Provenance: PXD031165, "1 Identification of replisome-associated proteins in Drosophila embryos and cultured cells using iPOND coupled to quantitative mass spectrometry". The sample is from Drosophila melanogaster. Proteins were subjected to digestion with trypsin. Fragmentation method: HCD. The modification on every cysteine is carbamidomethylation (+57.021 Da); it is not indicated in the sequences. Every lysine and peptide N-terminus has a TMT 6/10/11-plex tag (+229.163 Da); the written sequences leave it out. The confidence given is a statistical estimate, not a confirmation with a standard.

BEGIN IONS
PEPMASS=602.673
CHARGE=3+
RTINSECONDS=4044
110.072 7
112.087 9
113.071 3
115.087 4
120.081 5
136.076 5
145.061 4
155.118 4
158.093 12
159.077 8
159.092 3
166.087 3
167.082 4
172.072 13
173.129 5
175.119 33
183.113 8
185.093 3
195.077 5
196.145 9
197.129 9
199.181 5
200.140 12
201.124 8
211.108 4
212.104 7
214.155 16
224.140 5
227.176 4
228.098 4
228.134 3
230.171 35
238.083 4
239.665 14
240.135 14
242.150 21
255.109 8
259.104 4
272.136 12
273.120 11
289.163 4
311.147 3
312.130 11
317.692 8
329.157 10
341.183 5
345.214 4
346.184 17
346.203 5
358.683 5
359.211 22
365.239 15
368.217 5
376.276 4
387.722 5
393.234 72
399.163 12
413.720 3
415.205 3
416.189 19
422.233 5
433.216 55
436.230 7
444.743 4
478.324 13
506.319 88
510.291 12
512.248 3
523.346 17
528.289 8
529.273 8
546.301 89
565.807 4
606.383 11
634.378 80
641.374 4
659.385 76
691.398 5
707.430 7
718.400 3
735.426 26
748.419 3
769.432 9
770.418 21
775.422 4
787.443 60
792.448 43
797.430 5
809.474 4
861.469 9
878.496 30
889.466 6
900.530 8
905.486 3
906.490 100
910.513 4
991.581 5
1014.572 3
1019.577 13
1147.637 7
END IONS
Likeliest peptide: YIQTGNIQILSGNR
Confidence: 99%
Other candidates: none
Modified residues: only the fixed ones
Elemental formula: C76[13C]4H133N22[15N]O24
Theoretical neutral mass: 1804.9998 Da
Neutral mass: 1804.997 Da
Identified fragments:
- R-NH3 immonium, 112.087
- Y immonium, 136.076
- int SG, 145.061
- y1-NH3+, 158.093
- int TG, 159.077
- int GN, 172.072
- int LS-CO, 173.129
- y1+, 175.119
- int LS-H2O, 183.113
- int IL-CO, 199.181
- int NI-CO, 200.140
- int LS, 201.124
- int IQ-CO, 214.155
- int IL, 227.176
- int NI, 228.134
- cleaved tag, 230.171
- int IQ, 242.150
- int TGN-H2O, 255.109
- int SGN, 259.104
- y2-NH3+, 272.136
- int TGN, 273.120
- y2+, 289.163
- y3-NH3+, 329.157
- y3+, 346.184
- a1+, 365.239
- b1+, 393.234
- y4-H2O+, 415.205
- y4-NH3+, 416.189
- y4+, 433.216
- a2+, 478.324
- b2+, 506.319
- y5-H2O+, 528.289
- y5-NH3+, 529.273
- y5+, 546.301
- a3+, 606.383
- b3+, 634.378
- y6-H2O+, 641.374
- y6+, 659.385
- a4+, 707.430
- b4-NH3+, 718.400
- b4+, 735.426
- y7-H2O+, 769.432
- y7-NH3+, 770.418
- b5-NH3+, 775.422
- y7+, 787.443
- b5+, 792.448
- a6+, 878.496
- b6-NH3+, 889.466
- y8+, 900.530
- b6+, 906.490
- a7+, 991.581
- y9+, 1014.572
- b7+, 1019.577
- b8+, 1147.637